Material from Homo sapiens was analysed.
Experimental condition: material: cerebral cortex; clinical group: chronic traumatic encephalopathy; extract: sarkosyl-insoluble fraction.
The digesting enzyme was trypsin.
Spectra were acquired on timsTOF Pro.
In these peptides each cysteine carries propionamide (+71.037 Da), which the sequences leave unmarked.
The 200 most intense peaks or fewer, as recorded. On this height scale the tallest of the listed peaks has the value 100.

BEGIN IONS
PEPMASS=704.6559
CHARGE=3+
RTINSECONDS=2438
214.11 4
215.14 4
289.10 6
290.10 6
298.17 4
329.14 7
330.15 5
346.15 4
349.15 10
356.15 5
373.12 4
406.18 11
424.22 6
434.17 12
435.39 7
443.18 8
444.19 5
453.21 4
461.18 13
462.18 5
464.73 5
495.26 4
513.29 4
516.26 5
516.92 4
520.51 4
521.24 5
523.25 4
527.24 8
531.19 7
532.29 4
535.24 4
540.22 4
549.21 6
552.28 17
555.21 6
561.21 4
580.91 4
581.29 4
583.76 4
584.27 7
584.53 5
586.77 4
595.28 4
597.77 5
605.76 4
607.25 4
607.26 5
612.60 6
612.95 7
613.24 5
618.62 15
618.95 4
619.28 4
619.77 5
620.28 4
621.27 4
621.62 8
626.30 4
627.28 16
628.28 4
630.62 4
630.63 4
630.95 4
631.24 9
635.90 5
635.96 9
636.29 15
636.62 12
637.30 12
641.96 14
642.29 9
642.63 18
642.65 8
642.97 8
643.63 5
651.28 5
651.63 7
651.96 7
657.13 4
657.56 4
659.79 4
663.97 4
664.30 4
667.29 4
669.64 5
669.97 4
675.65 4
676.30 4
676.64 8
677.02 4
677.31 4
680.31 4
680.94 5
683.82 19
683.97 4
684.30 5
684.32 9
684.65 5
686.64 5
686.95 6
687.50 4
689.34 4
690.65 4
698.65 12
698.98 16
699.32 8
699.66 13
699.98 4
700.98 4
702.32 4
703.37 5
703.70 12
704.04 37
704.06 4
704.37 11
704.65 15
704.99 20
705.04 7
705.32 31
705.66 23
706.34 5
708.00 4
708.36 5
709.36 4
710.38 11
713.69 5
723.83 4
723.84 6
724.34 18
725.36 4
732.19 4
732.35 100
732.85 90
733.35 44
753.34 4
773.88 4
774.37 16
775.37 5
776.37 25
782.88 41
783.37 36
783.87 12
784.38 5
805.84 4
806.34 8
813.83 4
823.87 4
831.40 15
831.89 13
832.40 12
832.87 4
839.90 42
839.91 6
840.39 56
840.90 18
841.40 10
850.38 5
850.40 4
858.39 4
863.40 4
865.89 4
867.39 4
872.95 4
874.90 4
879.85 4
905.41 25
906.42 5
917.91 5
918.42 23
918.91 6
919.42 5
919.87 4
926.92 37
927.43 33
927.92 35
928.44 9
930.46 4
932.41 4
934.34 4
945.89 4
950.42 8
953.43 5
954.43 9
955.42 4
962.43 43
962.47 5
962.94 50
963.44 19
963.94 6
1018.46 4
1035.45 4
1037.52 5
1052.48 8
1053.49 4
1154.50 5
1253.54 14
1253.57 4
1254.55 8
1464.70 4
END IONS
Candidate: STACNTPLSNFESHQNYK
Confidence in the match: 0.99
Mods: only the fixed ones
Molecular formula: C89H134N26O32S
Explained intensity: 55%
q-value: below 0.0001
Protein's organism: Homo sapiens
Order not shown by the fragments: S1-T2, N16-K18
Peak identities: {"298.17": "int. PLS", "349.15": "int. SNF", "406.18": "a4", "424.22": "y3", "434.17": "b4", "453.21": "y7^2", "461.18": "int. TACN", "462.18": "int. TACN iso1", "531.19": "b5-NH3", "535.24": "y4-NH3", "552.28": "y4", "583.76": "y9^2", "627.28": "y10^2", "631.24": "b6-H2O", "641.96": "y16^3", "642.29": "y16^3 iso1", "642.63": "y16^3 iso2", "683.82": "y11^2", "684.32": "y11^2 iso1", "689.34": "y5", "698.65": "prec-H2O^3", "698.98": "prec-H2O^3 iso1", "699.32": "prec-H2O^3 iso2", "699.66": "prec-H2O^3 iso3", "704.65": "prec^3", "704.99": "prec^3 iso1", "705.32": "prec^3 iso2", "705.66": "prec^3 iso3", "723.84": "y12-NH3^2", "732.35": "y12^2", "732.85": "y12^2 iso1", "733.35": "y12^2 iso2", "773.88": "y13-H2O^2", "774.37": "y13-NH3^2", "776.37": "y6", "782.88": "y13^2", "783.37": "y13^2 iso1", "783.87": "y13^2 iso2", "784.38": "y13^2 iso3", "839.90": "y14^2", "840.39": "y14^2 iso1", "840.90": "y14^2 iso2", "841.40": "y14^2 iso3", "905.41": "y7", "906.42": "y7 iso1", "917.91": "y15-H2O^2", "926.92": "y15^2", "953.43": "y16-H2O^2", "962.43": "y16^2", "962.94": "y16^2 iso1", "963.44": "y16^2 iso2", "963.94": "y16^2 iso3", "1035.45": "y8-NH3", "1052.48": "y8", "1053.49": "y8 iso1", "1253.54": "y10", "1254.55": "y10 iso1"}